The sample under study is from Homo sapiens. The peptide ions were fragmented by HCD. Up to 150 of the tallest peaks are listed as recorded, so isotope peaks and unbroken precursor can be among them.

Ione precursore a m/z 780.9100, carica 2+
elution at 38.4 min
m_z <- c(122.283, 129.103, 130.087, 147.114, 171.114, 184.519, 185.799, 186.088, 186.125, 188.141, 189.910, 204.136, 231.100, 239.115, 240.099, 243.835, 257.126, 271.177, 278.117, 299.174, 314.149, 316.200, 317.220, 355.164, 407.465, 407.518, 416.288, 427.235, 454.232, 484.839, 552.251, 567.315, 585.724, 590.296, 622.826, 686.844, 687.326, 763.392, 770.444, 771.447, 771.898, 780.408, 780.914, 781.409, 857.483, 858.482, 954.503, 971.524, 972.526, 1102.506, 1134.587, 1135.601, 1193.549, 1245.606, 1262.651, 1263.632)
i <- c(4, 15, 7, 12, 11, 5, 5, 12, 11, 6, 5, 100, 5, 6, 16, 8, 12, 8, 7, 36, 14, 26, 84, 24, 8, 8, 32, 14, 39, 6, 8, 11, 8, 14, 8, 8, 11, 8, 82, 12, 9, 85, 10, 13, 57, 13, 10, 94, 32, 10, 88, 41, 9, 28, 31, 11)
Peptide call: LGQQYNSPQEVIGK
Est. probability: 99%
Other possibilities: none
PTMs: none
Matched intensity: 76%
Neutral mass: 1559.805 Da
Fragment annotation: 129.103 = y1-H2O, 130.087 = y1-NH3, 147.114 = y1, 171.114 = b2, 186.088 = internal GQ, 186.125 = y2-H2O, 204.136 = y2, 257.126 = internal QQ, 271.177 = a3, 278.117 = internal YN, 299.174 = b3, 314.149 = internal GQQ, 317.220 = y3, 355.164 = internal PQE, 416.288 = y4, 427.235 = b4, 454.232 = internal PQEV, 567.315 = internal PQEVI, 590.296 = b5, 622.826 = y11-H2O^2+, 686.844 = y12-H2O^2+, 770.444 = y7, 771.447 = y7 isotope, 771.898 = parent-H2O^2+, 780.914 = parent^2+, 781.409 = parent^2+ isotope, 857.483 = y8, 858.482 = y8 isotope, 954.503 = y9-NH3, 971.524 = y9, 972.526 = y9 isotope, 1134.587 = y10, 1245.606 = y11-NH3, 1262.651 = y11